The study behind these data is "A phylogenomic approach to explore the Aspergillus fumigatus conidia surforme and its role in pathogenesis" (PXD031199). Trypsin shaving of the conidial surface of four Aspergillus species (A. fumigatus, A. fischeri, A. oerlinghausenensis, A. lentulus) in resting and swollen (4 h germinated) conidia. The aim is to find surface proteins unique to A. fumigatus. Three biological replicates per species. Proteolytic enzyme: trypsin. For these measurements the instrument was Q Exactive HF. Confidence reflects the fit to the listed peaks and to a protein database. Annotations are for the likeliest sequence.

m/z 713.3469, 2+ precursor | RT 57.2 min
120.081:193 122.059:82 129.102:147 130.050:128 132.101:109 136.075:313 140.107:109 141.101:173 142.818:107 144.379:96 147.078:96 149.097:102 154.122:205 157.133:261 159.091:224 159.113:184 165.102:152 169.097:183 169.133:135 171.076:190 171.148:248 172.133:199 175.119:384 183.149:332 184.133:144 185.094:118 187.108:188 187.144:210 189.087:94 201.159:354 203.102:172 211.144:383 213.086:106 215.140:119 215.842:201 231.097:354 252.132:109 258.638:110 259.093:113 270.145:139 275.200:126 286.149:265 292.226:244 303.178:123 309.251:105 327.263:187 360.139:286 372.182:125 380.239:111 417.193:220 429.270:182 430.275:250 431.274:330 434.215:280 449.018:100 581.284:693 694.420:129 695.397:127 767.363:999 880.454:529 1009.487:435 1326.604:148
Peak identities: imm. F = 120.081, imm. W = 159.091, a2 = 159.113, b2-H2O = 169.097, y1 = 175.119, b2 = 187.108, b3-H2O = 270.145, y2-NH3 = 286.149, y2 = 303.178, int(TEE) = 360.139, b4 = 417.193, y3 = 434.215, y4 = 581.284, y5 = 767.363, y6 = 880.454, y7 = 1009.487, y10 = 1326.604
Candidate: VSTEELWFMQR (99%)
Mods: none
Formula: C64H96N16O19S
Matched intensity: 41%
Backbone bonds with an ion: 9 of 10
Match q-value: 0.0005
Measured neutral mass: 1424.679 Da
Residues whose order the peaks leave open: T3-E4